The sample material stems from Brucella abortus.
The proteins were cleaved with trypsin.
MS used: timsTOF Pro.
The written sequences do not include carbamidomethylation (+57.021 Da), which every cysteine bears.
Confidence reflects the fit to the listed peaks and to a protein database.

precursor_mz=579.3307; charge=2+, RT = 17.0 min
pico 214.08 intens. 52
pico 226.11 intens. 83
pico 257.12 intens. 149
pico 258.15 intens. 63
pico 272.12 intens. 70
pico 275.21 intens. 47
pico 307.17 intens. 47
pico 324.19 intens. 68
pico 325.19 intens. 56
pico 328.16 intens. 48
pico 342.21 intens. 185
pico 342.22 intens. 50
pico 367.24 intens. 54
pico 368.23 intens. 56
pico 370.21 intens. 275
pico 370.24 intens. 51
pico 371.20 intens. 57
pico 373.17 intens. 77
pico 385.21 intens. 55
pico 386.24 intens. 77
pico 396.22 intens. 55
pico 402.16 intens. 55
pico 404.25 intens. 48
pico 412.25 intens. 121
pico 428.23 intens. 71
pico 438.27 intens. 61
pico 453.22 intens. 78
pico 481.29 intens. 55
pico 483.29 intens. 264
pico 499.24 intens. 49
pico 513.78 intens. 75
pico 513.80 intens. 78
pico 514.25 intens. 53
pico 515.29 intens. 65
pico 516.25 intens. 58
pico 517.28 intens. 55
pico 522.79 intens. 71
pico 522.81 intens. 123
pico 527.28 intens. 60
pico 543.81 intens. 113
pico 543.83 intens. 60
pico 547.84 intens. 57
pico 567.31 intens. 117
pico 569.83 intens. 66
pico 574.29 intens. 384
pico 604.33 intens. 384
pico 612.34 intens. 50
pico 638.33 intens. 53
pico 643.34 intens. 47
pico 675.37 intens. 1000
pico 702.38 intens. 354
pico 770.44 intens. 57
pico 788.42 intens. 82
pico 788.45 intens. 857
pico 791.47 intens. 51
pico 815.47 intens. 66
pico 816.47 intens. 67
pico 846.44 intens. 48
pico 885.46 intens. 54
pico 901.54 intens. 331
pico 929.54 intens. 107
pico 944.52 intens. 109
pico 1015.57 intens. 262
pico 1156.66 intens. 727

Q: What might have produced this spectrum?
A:
1) AANILAAEEKK [0.99]

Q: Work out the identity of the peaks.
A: 257.12: b3 | 272.12: internal AAE | 275.21: y2 | 342.21: a4 | 370.21: b4 | 385.21: internal LAAE | 386.24: y3-H2O | 404.25: y3 | 483.29: b5 | 515.29: y4-H2O | 543.81: y10²⁺ | 604.33: y5 | 675.37: y6 | 770.44: y7-H2O | 788.45: y7 | 901.54: y8 | 1015.57: y9

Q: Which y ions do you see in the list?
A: y2, y3, y5, y6, y7, y8, y9 and y10.

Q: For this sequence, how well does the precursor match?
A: That is an error of +1.4 ppm, since the calculated m/z is 579.3299.

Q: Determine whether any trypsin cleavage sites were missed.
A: Yes; the enzyme missed 1, after K10.